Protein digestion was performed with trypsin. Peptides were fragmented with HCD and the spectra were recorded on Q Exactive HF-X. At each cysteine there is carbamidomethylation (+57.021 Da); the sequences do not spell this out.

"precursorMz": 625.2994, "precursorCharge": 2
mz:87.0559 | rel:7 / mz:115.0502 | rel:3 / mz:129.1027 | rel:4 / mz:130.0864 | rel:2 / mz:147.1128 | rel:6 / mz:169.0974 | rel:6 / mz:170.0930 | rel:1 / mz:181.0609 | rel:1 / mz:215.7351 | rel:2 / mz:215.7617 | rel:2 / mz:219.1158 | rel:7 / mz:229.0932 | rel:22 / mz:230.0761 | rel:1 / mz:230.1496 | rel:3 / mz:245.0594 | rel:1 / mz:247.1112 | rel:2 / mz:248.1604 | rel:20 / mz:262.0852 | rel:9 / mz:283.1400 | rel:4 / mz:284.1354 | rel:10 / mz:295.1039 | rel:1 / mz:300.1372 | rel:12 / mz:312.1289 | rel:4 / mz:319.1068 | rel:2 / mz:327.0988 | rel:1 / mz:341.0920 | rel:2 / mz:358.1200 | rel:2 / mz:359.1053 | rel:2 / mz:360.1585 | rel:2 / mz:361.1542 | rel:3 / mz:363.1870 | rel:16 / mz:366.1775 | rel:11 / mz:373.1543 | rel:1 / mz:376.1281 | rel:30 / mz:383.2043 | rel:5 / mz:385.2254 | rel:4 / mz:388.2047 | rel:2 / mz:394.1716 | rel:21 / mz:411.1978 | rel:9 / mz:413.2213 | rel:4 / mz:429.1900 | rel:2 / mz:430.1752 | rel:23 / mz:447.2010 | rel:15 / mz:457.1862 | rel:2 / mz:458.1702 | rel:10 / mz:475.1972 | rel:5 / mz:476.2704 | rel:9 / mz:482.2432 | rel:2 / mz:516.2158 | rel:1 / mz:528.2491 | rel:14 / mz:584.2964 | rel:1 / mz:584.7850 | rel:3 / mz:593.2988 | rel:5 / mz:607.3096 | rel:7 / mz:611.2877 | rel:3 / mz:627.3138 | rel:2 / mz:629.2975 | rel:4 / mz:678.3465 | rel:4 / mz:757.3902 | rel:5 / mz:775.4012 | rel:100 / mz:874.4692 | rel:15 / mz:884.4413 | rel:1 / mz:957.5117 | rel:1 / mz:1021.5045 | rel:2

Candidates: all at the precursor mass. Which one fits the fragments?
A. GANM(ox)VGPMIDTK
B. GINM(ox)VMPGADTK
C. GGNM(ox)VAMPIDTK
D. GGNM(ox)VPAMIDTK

Best fit: D
Totals of matched b and y ions: 5 for A, 3 for B, 12 for C and 14 for D.

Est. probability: 99%
Fragment assignments:
775.4012 y7
376.1281 b4
229.0932 b3
248.1604 y2
363.1870 y3
874.4692 y8
447.2010 a5
528.2491 int PAMID
300.1372 int PAM
458.1702 b5-NH3
476.2704 y4
262.0852 int NM(ox)
411.1978 b5-CH4SO
219.1158 int M(ox)V-CO
87.0559 a2
607.3096 y5
147.1128 y1
169.0974 int PA
475.1972 b5
757.3902 y7-H2O
593.2988 precursor-CH4SO^2+
312.1289 b4-CH4SO
678.3465 y6
413.2213 int PAMI
629.2975 int PAMIDT
129.1027 y1-H2O
230.1496 y2-H2O
361.1542 int NM(ox)V
115.0502 b2
247.1112 int M(ox)V
130.0864 y1-NH3
360.1585 int MID
319.1068 int GNM(ox)
359.1053 b4-NH3
358.1200 b4-H2O
457.1862 b5-H2O
388.2047 y7^2+
1021.5045 y9
957.5117 y9-CH4SO